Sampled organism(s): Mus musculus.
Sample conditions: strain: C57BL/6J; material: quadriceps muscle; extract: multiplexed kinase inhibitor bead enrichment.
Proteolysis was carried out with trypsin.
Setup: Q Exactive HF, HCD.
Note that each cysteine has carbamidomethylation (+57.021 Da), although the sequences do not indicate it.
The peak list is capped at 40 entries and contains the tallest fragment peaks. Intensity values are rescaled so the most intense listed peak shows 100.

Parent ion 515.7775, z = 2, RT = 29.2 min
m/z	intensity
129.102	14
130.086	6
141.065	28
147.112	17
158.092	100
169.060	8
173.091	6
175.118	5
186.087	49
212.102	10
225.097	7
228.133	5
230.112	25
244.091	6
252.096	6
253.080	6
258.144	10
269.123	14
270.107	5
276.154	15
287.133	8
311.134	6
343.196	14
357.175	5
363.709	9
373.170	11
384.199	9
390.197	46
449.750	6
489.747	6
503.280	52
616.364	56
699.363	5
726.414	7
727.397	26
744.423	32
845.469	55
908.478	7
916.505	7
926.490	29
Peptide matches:
#1 NATQILNEK (confidence 0.99)
PTMs: none; Elemental formula: C43H75N13O16; Mass error: -4.9 ppm; Intensity explained: 85%; Bonds covered: 8 of 8; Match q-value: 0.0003; Residues whose order the peaks leave open: none
Assignments:
129.102	14	y(1)-H2O
130.086	6	y(1)-NH3
141.065	28	none
147.112	17	y(1)
158.092	100	a(2)
169.060	8	b(2)-NH3
173.091	6	internal-AT
175.118	5	none
186.087	49	b(2)
212.102	10	internal-TQ-H2O
225.097	7	none
228.133	5	internal-LN
230.112	25	internal-TQ
244.091	6	internal-NE
252.096	6	none
253.080	6	none
258.144	10	y(2)-H2O
269.123	14	b(3)-H2O
270.107	5	b(3)-NH3
276.154	15	y(2)
287.133	8	b(3)
311.134	6	none
343.196	14	internal-TQI
357.175	5	internal-LNE
363.709	9	y(6)-H2O++
373.170	11	y(3)-NH3
384.199	9	none
390.197	46	y(3)
449.750	6	y(8)-H2O++
489.747	6	none
503.280	52	y(4)
616.364	56	y(5)
699.363	5	none
726.414	7	y(6)-H2O
727.397	26	y(6)-NH3
744.423	32	y(6)
845.469	55	y(7)
908.478	7	none
916.505	7	y(8)
926.490	29	none